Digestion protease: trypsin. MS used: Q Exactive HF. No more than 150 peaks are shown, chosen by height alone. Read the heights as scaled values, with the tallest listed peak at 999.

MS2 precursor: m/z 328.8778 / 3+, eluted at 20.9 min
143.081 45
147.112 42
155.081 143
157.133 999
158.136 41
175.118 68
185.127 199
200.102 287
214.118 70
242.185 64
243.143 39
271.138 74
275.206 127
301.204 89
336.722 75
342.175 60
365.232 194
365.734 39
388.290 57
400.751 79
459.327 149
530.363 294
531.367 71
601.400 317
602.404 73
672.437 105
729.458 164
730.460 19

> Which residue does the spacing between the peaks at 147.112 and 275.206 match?
Gap of 128.094 observed, consistent with residue mass 128.095 for lysine (K).

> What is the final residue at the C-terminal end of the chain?
It is lysine (K).

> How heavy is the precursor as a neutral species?
983.612 Da, obtained as 3 × (m/z − 1.00728).

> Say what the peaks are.
m/z 147.112: y1 +K
m/z 275.206: y2 +K
m/z 388.290: y3 +L
m/z 459.327: y4 +A
m/z 530.363: y5 +A
m/z 601.400: y6 +A
m/z 301.204: y6++
m/z 672.437: y7 +A
m/z 336.722: y7++
m/z 729.458: y8 +G
m/z 365.232: y8++
m/z 400.751: y9++ +A
m/z 185.127: b2 +AI
m/z 157.133: a2
m/z 143.081: internal AA
m/z 200.102: internal AGA
m/z 214.118: internal AAA
m/z 242.185: internal LK
m/z 271.138: internal AGAA
m/z 158.136: a2 isotope
m/z 365.734: y8++ isotope
m/z 531.367: y5 isotope
m/z 602.404: y6 isotope
m/z 730.460: y8 isotope

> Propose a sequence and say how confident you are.
1. AIAGAAAALKK 99%